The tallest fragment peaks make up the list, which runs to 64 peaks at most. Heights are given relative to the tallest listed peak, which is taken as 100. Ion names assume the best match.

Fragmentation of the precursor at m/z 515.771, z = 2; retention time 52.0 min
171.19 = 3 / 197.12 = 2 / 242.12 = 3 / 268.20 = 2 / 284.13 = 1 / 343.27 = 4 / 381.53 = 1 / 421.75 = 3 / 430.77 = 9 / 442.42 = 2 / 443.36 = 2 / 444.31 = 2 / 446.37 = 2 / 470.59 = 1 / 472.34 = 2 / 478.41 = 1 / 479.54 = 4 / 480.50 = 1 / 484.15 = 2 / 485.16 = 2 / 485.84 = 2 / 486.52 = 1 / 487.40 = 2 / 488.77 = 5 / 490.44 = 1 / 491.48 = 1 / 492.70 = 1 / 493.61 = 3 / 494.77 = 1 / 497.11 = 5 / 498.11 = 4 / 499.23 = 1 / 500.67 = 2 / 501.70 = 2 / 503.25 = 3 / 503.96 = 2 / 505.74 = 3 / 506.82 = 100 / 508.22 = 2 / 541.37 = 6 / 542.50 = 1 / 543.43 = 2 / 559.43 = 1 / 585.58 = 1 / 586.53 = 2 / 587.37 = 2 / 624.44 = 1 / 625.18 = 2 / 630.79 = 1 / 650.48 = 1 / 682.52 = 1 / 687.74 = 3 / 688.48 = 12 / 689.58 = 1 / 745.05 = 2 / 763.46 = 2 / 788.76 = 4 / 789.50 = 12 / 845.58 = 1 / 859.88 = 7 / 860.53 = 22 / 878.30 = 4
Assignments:
| m/z | ion |
|---|---|
| 541.37 | y4 |
| 688.48 | y5 +F |
| 789.50 | y6 +T |
| 860.53 | y7 +A |
| 430.77 | y7++ |
| 171.19 | b2 +GL |
| 242.12 | b3 +A |
| 343.27 | b4 +T |
| 763.46 | b7 +FC[Carbamidomethyl]L |
| 506.82 | parent-H2O++ |
| 542.50 | y4 iso1 |
| 689.58 | y5 iso1 |
Interpretation: GLATFC[Carbamidomethyl]LDK[Label:13C(6)] - almost certain, 99%
Modified residues: carbamidomethylation on C6 and a heavy SILAC label on K9
Molecular formula: C39[13C]6H73N11O14S
Calculated monoisotopic mass: 1029.5260 Da
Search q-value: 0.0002
Measured neutral mass: 1029.527 Da
Residues the ladder does not order: G1-L2, C6-L7, D8-K9

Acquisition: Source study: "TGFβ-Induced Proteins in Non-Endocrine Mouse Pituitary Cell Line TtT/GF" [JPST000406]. Biological source: Mus musculus. Recorded for this sample: strain: TtT/GF; material: cultured cells; silac mix: vehicle (light) and TGFβ (heavy); fraction: fraction 13. The proteins were cleaved with trypsin. Recorded on LTQ Orbitrap. Fragment m/z values are accurate only to about 0.5.